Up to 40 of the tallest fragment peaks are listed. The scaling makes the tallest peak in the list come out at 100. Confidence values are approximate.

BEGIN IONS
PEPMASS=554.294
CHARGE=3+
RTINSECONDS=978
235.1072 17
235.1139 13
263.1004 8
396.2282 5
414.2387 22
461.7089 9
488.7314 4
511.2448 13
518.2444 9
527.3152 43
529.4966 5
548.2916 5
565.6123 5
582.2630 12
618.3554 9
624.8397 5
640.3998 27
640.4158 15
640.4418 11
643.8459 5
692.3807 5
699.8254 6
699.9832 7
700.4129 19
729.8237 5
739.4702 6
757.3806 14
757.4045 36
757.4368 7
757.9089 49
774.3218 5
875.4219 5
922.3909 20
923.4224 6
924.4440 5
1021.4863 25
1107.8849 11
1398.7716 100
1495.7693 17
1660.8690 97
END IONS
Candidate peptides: {"FDYRPQDVILLN[-17.0265]GK": "70%", "another sequence or form": "30%"}
Measured neutral mass: 1659.860 Da
Peak identities: 235.1072 a2, 263.1004 b2, 414.2387 y4, 461.7089 b7 2+, 511.2448 b8 2+, 527.3152 y5, 548.2916 p-H2O 3+, 582.2630 b4, 618.3554 y11 2+, 640.3998 y6, 739.4702 y7, 757.4045 y13 2+, 757.9089 y13 2+ isotope, 922.3909 b7, 1021.4863 b8, 1398.7716 y12, 1495.7693 y13-H2O, 1660.8690 p

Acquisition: Peptides were generated by digestion with trypsin. Fragmentation: CID; instrument: autoflex.